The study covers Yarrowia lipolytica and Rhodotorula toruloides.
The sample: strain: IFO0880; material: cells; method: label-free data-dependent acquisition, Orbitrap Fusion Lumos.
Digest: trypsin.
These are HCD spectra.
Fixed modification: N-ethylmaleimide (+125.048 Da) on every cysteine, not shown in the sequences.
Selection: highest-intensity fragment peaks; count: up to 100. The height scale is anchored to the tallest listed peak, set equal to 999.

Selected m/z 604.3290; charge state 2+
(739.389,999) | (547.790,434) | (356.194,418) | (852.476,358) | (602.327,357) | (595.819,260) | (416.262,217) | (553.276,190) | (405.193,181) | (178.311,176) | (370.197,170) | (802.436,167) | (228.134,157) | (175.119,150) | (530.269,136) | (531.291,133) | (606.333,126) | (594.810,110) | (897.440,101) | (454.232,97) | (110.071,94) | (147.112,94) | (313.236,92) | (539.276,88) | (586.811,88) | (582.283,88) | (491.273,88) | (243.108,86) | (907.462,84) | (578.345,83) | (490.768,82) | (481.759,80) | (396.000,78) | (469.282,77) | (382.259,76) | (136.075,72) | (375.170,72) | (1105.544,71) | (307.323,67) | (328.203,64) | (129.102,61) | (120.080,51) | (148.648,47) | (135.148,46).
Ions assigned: y1 = 175.12 | y3 = 416.26 | y4 = 531.29 | y5 = 602.33 | y6 = 739.39 | y6²⁺ = 370.20 | y7 = 852.48 | y8²⁺ = 490.77 | y9²⁺ = 547.79 | b2 = 228.13 | b3 = 356.19 | b4 = 469.28 | b5 = 606.33 | y8-H2O²⁺ = 481.76 | y9-NH3²⁺ = 539.28 | a3 = 328.20 | a5 = 578.35 | prec-NH3²⁺ = 595.82 | NQ internal = 243.11 | immonium H = 110.07 | y8²⁺ isotope = 491.27
Peptide: INQLHADIQR
Match confidence: very strong
Modified residues: none
Formula: C51H86N18O16
Calculated monoisotopic mass: 1206.6469 Da
Explained intensity: 67%
Measured neutral mass: 1206.643 Da
Termini: one end was not made by the enzyme
Residues the ladder does not order: I8-Q9